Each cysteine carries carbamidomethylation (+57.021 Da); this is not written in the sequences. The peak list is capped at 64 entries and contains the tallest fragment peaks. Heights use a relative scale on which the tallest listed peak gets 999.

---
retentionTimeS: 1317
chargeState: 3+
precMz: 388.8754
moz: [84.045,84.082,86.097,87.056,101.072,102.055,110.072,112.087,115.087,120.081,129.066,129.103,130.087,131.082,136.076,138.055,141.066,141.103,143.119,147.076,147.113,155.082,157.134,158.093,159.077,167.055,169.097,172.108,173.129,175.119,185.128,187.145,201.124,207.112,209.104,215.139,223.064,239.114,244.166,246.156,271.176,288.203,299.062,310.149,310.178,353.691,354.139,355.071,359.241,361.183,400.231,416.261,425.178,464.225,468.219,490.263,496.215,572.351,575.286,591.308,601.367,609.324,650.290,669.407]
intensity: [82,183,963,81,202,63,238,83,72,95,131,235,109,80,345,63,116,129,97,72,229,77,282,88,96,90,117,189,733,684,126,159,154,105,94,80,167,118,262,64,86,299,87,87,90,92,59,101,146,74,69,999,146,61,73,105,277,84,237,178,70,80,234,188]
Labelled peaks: 175.119: y1 | 288.203: y2 | 359.241: y3 | 416.261: y4 | 572.351: y6 | 669.407: y7 | 425.178: b4 | 496.215: b5 | 650.290: b7 | 158.093: y1-17 | 271.176: y2-17 | 159.077: a2 | 468.219: a5 | 101.072: internal-GA-28 | 129.066: internal-GA | 141.103: internal-AP-28 | 155.082: internal-PG | 157.134: internal-AI-28 | 169.097: internal-AP | 185.128: internal-AI | 209.104: internal-HA | 239.114: internal-TH | 310.149: internal-THA | 354.139: internal-DTH | 86.097: imm L/I | 110.072: imm H | 112.087: imm R-17
Hits:
- ADTHAPGVGAIR, 0.99
Elemental formula: C49H81N17O16
Theoretical neutral mass: 1163.6047 Da
Share of listed intensity explained: 54%
Cleavages seen: 8 of 11
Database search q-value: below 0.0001
Source protein: L-erythro-3-methylmalyl-CoA dehydratase (Pden_0566, A1AZI4)
Position in protein: 295-306
Protein's organism: Paracoccus denitrificans
Observed mass: 1163.604 Da
Stretches of unproven order: A1-H4

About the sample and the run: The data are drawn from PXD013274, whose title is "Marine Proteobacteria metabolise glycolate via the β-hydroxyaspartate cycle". This sample is of Paracoccus denitrificans PD1222 origin. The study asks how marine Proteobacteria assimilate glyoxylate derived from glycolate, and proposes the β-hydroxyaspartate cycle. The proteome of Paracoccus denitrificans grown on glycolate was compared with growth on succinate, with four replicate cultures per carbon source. Experimental condition: strain: PD1222; material: cells; time: mid-exponential phase; extract: SDS lysate, tryptic peptides (SP3). The protease here was trypsin. The mass spectrometer used for acquisition was Q Exactive.